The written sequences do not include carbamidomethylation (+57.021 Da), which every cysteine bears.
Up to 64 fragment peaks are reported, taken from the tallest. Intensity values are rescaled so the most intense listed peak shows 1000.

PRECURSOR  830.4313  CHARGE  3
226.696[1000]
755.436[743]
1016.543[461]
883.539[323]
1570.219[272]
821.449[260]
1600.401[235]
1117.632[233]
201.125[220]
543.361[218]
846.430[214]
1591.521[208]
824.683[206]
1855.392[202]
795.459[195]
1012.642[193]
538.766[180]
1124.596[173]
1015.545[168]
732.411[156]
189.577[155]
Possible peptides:
  VTMQFELEVCQLQKPDVVGIR, probability 90%
Elemental formula: C109H181N29O33S2; Theoretical neutral mass: 2488.2818 Da; Share of listed intensity explained: 28%; Backbone bonds with an ion: 5 of 20; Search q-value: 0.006; Source protein: Maternal embryonic leucine zipper kinase (MELK, Q14680); Organism: Homo sapiens; Measured neutral mass: 2488.272 Da; Stretches of unproven order: V1-T2, M3-Q4, F5-Q13, P15-D16, V17-R21
Matched peaks:
226.696[1000] [none]
755.436[743] [y7]
1016.543[461] [none]
883.539[323] [y8]
1570.219[272] [none]
821.449[260] [none]
1600.401[235] [none]
1117.632[233] [none]
201.125[220] [b2]
543.361[218] [y5]
846.430[214] [none]
1591.521[208] [none]
824.683[206] [none]
1855.392[202] [none]
795.459[195] [none]
1012.642[193] [none]
538.766[180] [none]
1124.596[173] [none]
1015.545[168] [y17²⁺]
732.411[156] [none]
189.577[155] [none]

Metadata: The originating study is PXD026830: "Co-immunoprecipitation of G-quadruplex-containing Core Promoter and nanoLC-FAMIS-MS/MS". Derived from Homo sapiens. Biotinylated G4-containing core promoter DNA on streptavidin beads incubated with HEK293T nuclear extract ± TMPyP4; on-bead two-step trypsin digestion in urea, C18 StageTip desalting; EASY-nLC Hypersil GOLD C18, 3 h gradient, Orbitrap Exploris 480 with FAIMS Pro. Conditions of this sample: strain: HEK293T; material: nuclear extract; extract: pull-down with biotinylated G4-containing core promoter DNA; treatment: vehicle (DMSO). The digest was prepared with trypsin. Fragmentation by HCD; spectra measured on Orbitrap Exploris 480.